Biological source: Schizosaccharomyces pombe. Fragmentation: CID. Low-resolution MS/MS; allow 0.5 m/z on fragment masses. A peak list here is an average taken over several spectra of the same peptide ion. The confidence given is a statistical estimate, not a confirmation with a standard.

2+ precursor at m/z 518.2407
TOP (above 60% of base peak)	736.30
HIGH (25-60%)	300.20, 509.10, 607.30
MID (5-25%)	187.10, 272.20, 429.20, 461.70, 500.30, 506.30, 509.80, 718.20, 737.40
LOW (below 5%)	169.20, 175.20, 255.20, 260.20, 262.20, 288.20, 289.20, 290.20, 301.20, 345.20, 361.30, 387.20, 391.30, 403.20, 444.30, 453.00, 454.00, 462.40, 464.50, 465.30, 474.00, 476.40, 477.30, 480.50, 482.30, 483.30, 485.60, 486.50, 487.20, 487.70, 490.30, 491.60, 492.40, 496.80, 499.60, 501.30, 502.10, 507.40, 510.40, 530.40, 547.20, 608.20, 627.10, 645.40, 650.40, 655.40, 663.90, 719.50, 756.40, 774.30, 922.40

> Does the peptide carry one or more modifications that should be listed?
No modification to report.

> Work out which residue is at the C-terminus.
Arginine, R.

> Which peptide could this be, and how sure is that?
{"LWETDESR": 0.99}

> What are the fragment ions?
736.30: y_6, 509.10: precursor-18^2, 300.20: b_2, 607.30: y_5, 737.40: y_6 M+1, 506.30: y_4, 272.20: a_2, 429.20: b_3, 461.70: y_7^2, 262.20: y_2, 391.30: y_3, 608.20: y_5 M+1, 922.40: y_7, 645.40: b_5, 774.30: b_6, 507.40: y_4 M+1

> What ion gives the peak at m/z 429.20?
m/z 429.20 is assigned as b_3, that is, the first 3 residues (LWE), charge 1+.

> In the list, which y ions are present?
y2, y3, y4, y5, y6 and y7.

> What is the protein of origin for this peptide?
Probable phosphoadenosine phosphosulfate reductase (met16, Q10270), residues 124 to 131.